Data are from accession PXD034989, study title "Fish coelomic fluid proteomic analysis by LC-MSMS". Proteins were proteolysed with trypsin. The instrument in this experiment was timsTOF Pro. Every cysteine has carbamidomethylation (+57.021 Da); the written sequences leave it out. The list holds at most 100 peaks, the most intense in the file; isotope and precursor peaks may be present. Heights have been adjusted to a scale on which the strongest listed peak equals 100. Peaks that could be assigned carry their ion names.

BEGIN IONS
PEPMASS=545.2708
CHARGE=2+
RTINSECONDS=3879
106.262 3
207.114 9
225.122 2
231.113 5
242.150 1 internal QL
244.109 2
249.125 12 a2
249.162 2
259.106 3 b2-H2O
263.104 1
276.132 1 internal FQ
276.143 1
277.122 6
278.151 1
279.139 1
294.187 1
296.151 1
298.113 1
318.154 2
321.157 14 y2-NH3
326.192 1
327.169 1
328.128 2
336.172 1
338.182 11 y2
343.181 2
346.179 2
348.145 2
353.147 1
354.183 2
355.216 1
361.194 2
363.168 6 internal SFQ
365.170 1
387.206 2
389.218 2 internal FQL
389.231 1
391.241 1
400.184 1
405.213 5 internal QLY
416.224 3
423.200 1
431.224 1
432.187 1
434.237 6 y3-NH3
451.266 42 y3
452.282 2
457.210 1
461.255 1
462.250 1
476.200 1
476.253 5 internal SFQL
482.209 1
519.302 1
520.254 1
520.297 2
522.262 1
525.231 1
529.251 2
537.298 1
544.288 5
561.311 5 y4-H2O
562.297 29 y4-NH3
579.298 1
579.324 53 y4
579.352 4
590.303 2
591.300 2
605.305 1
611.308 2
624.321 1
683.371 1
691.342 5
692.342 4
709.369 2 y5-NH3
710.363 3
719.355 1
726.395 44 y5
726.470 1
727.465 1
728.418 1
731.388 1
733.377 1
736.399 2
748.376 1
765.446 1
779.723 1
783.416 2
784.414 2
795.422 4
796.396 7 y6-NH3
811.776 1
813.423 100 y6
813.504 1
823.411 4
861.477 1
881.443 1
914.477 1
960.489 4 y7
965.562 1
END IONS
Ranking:
1. EFSFQLYR (firm)
PTMs: none | Molecular formula: C52H72N12O14 | Mass error: -1.9 ppm | Intensity explained: 71% | Cleavages seen: 6 of 7 | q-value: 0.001